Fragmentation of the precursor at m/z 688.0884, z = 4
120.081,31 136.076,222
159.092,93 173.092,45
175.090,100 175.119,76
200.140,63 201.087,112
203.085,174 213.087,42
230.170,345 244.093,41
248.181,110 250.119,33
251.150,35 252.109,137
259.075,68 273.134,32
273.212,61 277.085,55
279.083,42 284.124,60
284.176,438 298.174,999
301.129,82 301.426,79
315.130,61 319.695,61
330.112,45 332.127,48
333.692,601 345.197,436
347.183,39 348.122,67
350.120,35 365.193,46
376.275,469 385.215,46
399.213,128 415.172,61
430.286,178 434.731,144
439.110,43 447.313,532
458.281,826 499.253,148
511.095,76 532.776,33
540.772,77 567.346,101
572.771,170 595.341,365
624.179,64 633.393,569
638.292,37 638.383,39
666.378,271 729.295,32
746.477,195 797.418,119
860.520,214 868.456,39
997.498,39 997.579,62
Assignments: 376.275 (y1 +K(+229.16)); 447.313 (y2 +A); 633.393 (y3 +W); 746.477 (y4 +I); 860.520 (y5 +N); 997.579 (y6 +H); 345.197 (b1 +(+229.16)-D); 458.281 (b2 +L); 595.341 (b3 +H); 298.174 (b3 2+); 666.378 (b4 +A); 333.692 (b4 2+); 797.418 (b5 +M); 399.213 (b5 2+); 868.456 (b6 +A); 434.731 (b6 2+); 997.498 (b7 +E); 499.253 (b7 2+); 572.771 (b8 2+ +M(+15.99)); 638.292 (b9 2+ +M); 430.286 (a2); 567.346 (a3); 638.383 (a4); 173.092 (internal AE-CO); 175.090 (internal AM-CO); 201.087 (internal AE); 203.085 (internal AM); 244.093 (internal EN); 251.150 (internal LH); 252.109 (internal HN); 259.075 (internal EM(+15.99)-H2O); 273.134 (internal YH-CO); 277.085 (internal EM(+15.99)); 279.083 (internal M(+15.99)M); 301.129 (internal YH); 315.130 (internal AEN); 330.112 (internal AEM(+15.99)-H2O); 332.127 (internal MAE); 348.122 (internal AEM(+15.99)); 350.120 (internal M(+15.99)MA); 365.193 (internal HNI); 415.172 (internal NYH); 136.076 (Y immonium); 159.092 (W immonium); 230.170 (tag ion)
First choice: (+229.16)-DLHAMAEM(+15.99)MAENYHNIWAK(+229.16)
Conf.: 95%
Modified residues: a TMT 6/10/11-plex tag on the N-terminus, oxidation on M8 and a TMT 6/10/11-plex tag on K19
Molecular formula: C115[13C]8H187N29[15N]2O34S3
Mass error: +0.6 ppm
Protein match: Ryanodine receptor 2 (Ryr2, E9Q401)
Protein positions: 2835-2853
Organism: Mus musculus
Precursor neutral mass: 2748.324 Da
Order not shown by the fragments: A10-Y13

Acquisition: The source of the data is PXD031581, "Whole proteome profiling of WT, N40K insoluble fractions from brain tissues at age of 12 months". Sample source (organism): Mus musculus. Digestion: trypsin. MS2 spectra: HCD, acquired on Q Exactive HF.